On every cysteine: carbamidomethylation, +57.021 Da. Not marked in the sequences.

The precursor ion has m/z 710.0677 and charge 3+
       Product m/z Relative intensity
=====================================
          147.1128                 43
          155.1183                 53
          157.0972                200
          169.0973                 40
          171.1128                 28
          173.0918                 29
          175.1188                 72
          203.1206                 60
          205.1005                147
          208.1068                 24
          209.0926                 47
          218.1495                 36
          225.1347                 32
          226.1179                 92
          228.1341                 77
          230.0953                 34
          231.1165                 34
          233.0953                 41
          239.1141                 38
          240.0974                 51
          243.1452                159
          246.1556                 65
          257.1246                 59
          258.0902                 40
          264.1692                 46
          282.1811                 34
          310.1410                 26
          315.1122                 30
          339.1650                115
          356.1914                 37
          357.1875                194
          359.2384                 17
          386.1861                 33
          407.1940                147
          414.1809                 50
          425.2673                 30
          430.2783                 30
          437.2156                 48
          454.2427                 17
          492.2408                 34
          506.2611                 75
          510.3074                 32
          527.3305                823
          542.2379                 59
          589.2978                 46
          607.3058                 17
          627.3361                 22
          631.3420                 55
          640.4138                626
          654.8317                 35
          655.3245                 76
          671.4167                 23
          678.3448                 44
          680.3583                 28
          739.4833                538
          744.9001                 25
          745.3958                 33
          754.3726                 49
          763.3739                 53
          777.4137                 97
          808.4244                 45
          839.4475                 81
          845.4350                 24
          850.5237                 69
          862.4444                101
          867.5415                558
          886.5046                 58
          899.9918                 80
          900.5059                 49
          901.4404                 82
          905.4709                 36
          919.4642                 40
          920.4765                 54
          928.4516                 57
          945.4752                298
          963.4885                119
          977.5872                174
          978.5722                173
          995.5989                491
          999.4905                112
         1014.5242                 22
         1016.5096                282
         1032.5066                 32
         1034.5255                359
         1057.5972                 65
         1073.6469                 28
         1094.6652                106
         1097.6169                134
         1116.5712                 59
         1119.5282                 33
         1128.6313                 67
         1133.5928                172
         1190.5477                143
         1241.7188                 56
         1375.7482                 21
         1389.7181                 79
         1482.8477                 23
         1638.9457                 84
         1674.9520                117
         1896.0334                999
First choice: NKNPPPDVTAVQQVLPAIAR - 99%
Mods: none | Error: +0.6 ppm | Intensity explained: 61% | Cleavages seen: 16 of 19 | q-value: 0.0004 | Observed mass: 2127.181 Da
Ions assigned: 175.1188 is y1 | 246.1556 is y2 | 359.2384 is y3 | 430.2783 is y4 | 527.3305 is y5 | 264.1692 is y5^2 | 640.4138 is y6 | 739.4833 is y7 | 867.5415 is y8 | 995.5989 is y9 | 1094.6652 is y10 | 1674.9520 is y16 | 886.5046 is y17^2 | 243.1452 is b2 | 357.1875 is b3 | 454.2427 is b4 | 763.3739 is b7 | 862.4444 is b8 | 963.4885 is b9 | 1034.5255 is b10 | 1133.5928 is b11 | 1389.7181 is b13 | 744.9001 is b14^2 | 510.3074 is y5-NH3 | 850.5237 is y8-NH3 | 978.5722 is y9-NH3 | 225.1347 is b2-H2O | 226.1179 is b2-NH3 | 437.2156 is b4-NH3 | 945.4752 is b9-H2O | 1016.5096 is b10-H2O | 1116.5712 is b11-NH3 | 169.0973 is internal PA | 171.1128 is internal AV | 173.0918 is internal TA | 228.1341 is internal VQ | 257.1246 is internal QQ | 282.1811 is internal LPA | 310.1410 is internal PPD | 356.1914 is internal VQQ | 407.1940 is internal PPPD | 506.2611 is internal PPPDV | 607.3058 is internal PPPDVT | 745.3958 is b14^2 13C

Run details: The sample originates from Nematostella vectensis. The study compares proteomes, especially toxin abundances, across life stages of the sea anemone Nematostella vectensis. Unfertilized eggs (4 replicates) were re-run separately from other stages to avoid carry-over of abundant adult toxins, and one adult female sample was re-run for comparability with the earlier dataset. Peptides were generated by digestion with trypsin. MS instrument: Q Exactive. The software merged each recognised isotope cluster into one peak at charge 1.